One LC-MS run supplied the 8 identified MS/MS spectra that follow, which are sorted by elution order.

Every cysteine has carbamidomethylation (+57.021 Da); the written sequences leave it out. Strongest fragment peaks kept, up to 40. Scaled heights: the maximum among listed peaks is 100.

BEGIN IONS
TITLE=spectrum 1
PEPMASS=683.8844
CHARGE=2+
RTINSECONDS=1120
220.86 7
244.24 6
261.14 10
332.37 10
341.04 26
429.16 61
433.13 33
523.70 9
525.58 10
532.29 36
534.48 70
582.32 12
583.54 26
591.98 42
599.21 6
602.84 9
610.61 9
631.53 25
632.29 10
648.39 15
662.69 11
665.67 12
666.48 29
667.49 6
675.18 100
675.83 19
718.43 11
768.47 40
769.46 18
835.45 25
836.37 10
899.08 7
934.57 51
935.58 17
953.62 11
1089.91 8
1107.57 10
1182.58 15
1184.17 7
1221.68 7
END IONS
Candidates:
- AIDNGKHVVTANK 99%
Formula: C58H99N19O19; Calculated monoisotopic mass: 1365.7365 Da; Precursor error: +13.0 ppm; Matched intensity: 67%; Bonds covered: 10 of 12; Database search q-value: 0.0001
Peaks accounted for:
y2-NH3: 244.24
y2: 261.14
y3: 332.37
y4: 433.13
y5: 532.29
y10++: 534.48
b6-NH3: 582.32
y11++: 591.98
b6: 599.21
y6: 631.53
y12++: 648.39
prec-H2O++: 675.18
prec-NH3++: 675.83
b7-H2O: 718.43
y7: 768.47
y7 isotope: 769.46
b8: 835.45
b8 isotope: 836.37
b9: 934.57
y9: 953.62
y11: 1182.58

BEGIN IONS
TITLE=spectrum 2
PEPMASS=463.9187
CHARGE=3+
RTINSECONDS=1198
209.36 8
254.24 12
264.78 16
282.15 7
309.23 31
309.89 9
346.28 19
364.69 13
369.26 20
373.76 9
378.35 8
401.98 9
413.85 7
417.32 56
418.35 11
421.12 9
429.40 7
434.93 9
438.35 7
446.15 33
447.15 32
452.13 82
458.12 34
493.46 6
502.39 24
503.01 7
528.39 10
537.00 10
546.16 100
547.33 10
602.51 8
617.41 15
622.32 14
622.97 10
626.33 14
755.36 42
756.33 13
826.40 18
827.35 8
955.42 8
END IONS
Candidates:
- EGISKEEAEAAKK 99%
Formula: C58H100N16O23; Calculated monoisotopic mass: 1388.7147 Da; Precursor error: +14.0 ppm; Matched intensity: 69%; Bonds covered: 8 of 12; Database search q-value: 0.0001
Peaks accounted for:
y4++: 209.36
b3-H2O: 282.15
y6++: 309.23
y3: 346.28
y7-H2O++ or y10+++: 364.69
b4-H2O: 369.26
y7++: 373.76
b7-H2O++: 378.35
y11+++: 401.98
b8-H2O++: 413.85
y4: 417.32
y4 isotope: 418.35
y12+++: 421.12
y8-H2O++: 429.40
y8++: 438.35
prec-H2O+++: 458.12
y9-H2O++: 493.46
y9++: 502.39
y5-H2O: 528.39
y10-H2O++: 537.00
y5 or y10++: 546.16
y11++: 602.51
y6: 617.41
b6-H2O: 626.33
b7-H2O: 755.36
b7-H2O isotope: 756.33
b8-H2O: 826.40
b8-H2O isotope: 827.35
b9-H2O: 955.42

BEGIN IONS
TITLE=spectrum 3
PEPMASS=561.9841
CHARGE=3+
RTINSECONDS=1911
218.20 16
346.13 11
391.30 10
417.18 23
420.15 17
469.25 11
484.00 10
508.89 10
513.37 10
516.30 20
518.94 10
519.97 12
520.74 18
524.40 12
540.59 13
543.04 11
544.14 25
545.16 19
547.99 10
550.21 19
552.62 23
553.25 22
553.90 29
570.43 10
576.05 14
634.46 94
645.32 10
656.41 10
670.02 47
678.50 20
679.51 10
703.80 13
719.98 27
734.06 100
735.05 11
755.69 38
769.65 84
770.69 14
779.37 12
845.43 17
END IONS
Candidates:
- AINRRVEAEVEAQAK 90%
Formula: C70H122N24O24; Calculated monoisotopic mass: 1682.9064 Da; Precursor error: +14.3 ppm; Matched intensity: 49%; Bonds covered: 6 of 14; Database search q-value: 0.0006
Peaks accounted for:
y2: 218.20
y3: 346.13
y4: 417.18
b7++: 420.15
b9++: 520.74
b11++: 634.46
y6: 645.32
b12++: 670.02
b13++: 734.06
b14++: 769.65
y8: 845.43

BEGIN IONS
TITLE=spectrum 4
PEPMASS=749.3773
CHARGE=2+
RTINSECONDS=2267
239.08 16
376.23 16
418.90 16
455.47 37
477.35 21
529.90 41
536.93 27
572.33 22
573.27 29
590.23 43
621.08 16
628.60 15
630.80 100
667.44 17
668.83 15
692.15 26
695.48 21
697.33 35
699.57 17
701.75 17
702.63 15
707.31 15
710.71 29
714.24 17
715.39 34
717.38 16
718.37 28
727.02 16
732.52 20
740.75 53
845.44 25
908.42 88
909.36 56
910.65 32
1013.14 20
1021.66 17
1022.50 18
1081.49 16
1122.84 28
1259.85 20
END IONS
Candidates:
- THHTLPDFIM(ox)NR 90%
Formula: C65H100N20O19S; Calculated monoisotopic mass: 1496.7194 Da; Precursor error: +13.8 ppm; Matched intensity: 43%; Bonds covered: 4 of 11; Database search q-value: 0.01
Peaks accounted for:
b2: 239.08
b3: 376.23
b4: 477.35
b5-H2O: 572.33
b5: 590.23
y10++: 630.80
prec-H2O++: 740.75
y7: 908.42
y7 isotope: 909.36
y8: 1021.66
y9: 1122.84
y10: 1259.85

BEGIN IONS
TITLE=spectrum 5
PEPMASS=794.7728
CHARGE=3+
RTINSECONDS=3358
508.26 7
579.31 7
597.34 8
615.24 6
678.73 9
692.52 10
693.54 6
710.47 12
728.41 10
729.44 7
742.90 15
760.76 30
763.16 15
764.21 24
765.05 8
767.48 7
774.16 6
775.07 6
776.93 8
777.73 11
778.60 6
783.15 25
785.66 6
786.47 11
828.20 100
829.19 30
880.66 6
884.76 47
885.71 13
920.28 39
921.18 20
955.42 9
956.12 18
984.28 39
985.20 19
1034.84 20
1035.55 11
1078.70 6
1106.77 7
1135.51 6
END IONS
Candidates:
- LGGSTGAAIGAGLGGAAGGAIANGIGDKK 90%
Formula: C100H172N32O35; Calculated monoisotopic mass: 2381.2663 Da; Precursor error: +12.7 ppm; Matched intensity: 52%; Bonds covered: 9 of 28; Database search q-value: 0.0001
Peaks accounted for:
b8-H2O or b16-H2O++: 597.34
b8: 615.24
y16++: 678.73
b9-H2O: 710.47
b9: 728.41
y18++: 764.21
b10-H2O: 767.48
y20++: 828.20
y21++: 884.76
y22++: 920.28
y23++: 955.42
y24++: 984.28
y25++: 1034.84
y27++: 1106.77

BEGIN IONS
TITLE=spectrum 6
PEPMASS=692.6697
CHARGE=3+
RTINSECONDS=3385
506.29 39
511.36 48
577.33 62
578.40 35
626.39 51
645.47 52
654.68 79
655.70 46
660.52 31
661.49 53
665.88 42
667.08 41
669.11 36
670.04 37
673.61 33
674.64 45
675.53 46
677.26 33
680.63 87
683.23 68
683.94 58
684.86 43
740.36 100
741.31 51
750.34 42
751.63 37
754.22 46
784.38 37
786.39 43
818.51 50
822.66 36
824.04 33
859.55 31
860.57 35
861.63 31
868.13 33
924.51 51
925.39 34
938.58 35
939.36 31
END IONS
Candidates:
- KDGEPVWQDPALYADESR 90%
Formula: C91H134N24O32; Calculated monoisotopic mass: 2074.9596 Da; Precursor error: +13.3 ppm; Matched intensity: 30%; Bonds covered: 7 of 17; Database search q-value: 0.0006
Peaks accounted for:
y4: 506.29
y9++: 511.36
y5: 577.33
b6: 626.39
b12++: 669.11
y6: 740.36
y6 isotope: 741.31
b13++: 750.34
y14++: 824.04
y8: 924.51
y8 isotope: 925.39

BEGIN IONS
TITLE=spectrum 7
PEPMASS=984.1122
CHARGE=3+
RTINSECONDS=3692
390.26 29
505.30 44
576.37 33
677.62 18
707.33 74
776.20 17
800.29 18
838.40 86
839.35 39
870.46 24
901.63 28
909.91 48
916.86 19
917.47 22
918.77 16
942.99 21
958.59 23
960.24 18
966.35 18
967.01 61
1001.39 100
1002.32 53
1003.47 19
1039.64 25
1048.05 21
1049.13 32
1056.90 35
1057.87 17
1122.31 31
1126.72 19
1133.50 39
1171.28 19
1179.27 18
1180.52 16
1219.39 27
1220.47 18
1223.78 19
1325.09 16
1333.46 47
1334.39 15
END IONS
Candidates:
- VIDRNGNEVEQESFNSMYMMADSGAR 90%
Formula: C120H188N36O45S3; Calculated monoisotopic mass: 2949.2691 Da; Precursor error: +15.5 ppm; Matched intensity: 63%; Bonds covered: 10 of 25; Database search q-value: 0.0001
Peaks accounted for:
y4: 390.26
y5: 505.30
y6: 576.37
y7: 707.33
y8: 838.40
y8 isotope: 839.35
a8: 870.46
b16++: 909.91
y9: 1001.39
y9 isotope: 1002.32
b18-H2O++: 1048.05
b18++: 1056.90
b19++: 1122.31
b10: 1126.72
b20-H2O++: 1179.27
y11: 1219.39
y11 isotope: 1220.47
b21++: 1223.78
y12: 1333.46
y12 isotope: 1334.39

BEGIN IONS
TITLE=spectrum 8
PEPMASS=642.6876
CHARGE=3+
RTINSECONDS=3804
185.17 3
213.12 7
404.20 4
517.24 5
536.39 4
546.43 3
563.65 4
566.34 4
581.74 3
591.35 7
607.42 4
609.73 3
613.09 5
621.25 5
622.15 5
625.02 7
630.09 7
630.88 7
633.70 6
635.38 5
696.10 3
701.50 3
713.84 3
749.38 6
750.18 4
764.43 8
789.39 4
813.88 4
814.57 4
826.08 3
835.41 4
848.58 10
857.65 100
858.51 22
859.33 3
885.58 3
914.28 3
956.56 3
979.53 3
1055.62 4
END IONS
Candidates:
- VISEATKAFGSAEVFLEK 99%
Formula: C88H140N20O28; Calculated monoisotopic mass: 1925.0146 Da; Precursor error: +13.7 ppm; Matched intensity: 57%; Bonds covered: 10 of 17; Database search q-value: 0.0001
Peaks accounted for:
a2: 185.17
b2: 213.12
y4: 536.39
b11++: 546.43
b12++: 581.74
y5: 635.38
b14++: 696.10
y13++: 713.84
y14++: 749.38
y6: 764.43
y15++: 813.88
b16++: 826.08
y7: 835.41
y16-H2O++: 848.58
y16++: 857.65
y9: 979.53

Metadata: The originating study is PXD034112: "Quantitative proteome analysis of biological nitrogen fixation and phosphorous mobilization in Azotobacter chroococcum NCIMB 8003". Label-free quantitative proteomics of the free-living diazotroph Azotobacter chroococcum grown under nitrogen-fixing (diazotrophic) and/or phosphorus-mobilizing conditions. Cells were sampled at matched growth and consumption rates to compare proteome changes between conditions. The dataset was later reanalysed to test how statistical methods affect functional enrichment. Experimental condition: organism: Azotobacter chroococcum; strain: NCIMB 8003; material: cells. For digestion, trypsin was used. Data were collected with CID fragmentation on Orbitrap Fusion. Fragment tolerance: 0.5 m/z.